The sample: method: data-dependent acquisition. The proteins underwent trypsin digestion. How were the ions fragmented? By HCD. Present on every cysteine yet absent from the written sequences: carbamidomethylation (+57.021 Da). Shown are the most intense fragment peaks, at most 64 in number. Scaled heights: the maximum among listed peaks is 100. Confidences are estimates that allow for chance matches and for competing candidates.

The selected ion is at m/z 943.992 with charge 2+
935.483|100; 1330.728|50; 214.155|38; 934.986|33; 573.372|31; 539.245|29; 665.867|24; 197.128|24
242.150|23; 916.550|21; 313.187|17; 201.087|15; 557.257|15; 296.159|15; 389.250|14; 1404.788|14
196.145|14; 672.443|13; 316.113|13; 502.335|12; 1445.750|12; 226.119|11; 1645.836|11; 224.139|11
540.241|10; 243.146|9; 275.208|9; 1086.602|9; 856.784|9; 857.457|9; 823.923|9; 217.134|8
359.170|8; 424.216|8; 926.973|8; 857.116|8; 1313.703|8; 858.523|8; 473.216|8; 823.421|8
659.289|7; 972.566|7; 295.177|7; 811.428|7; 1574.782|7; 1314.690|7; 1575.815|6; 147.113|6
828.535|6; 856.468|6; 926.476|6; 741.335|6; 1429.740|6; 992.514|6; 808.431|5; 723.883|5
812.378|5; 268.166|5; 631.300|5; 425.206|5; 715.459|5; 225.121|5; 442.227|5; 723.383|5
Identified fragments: y1 147.113, y2 275.208, y3 389.250, y4 502.335, y5 573.372, y6 672.443, y7 858.523, y8 972.566, y9 1086.602, y11 1330.728, y11^2 665.867, y12 1445.750, y12^2 723.383, y14 1645.836, y14^2 823.421, b2 242.150, b3 313.187, b4 442.227, b5 557.257, y11-NH3 1313.703, b2-H2O 224.139, b2-NH3 225.121, b3-H2O 295.177, b3-NH3 296.159, b4-H2O 424.216, b4-NH3 425.206, b5-H2O 539.245, a2 214.155, prec-H2O^2 934.986, prec-NH3^2 935.483, int. AE 201.087, int. NK 243.146, int. AED 316.113, int. PFN 359.170, int. PFNN 473.216, int. PFNNW 659.289, y12^2 isotope 723.883, y14^2 isotope 823.923
Sequences that fit:
1) QLAEDPFNNWVALNKK	0.99
Molecular formula: C86H131N23O25; Calculated monoisotopic mass: 1885.9686 Da; Explained intensity: 73%; Residues the ladder does not order: Q1-L2, P6-F7